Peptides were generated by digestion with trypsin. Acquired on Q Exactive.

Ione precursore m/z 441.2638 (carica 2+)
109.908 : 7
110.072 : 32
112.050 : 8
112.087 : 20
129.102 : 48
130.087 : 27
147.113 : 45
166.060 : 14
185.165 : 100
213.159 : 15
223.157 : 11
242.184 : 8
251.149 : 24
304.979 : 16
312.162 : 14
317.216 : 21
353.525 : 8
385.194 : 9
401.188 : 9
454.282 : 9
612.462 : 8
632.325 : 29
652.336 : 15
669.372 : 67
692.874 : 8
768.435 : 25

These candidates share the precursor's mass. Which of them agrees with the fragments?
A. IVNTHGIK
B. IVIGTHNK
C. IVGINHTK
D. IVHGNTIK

Select A (IVNTHGIK). Per candidate, the matched b and y ions number 6 for A, 4 for B, 4 for C and 4 for D.

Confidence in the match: 0.99
Annotation: 147.113: y1; 317.216: y3; 454.282: y4; 669.372: y6; 768.435: y7; 213.159: b2; 129.102: y1-H2O; 130.087: y1-NH3; 242.184: y2-H2O; 652.336: y6-NH3; 185.165: a2; 110.072: imm(H)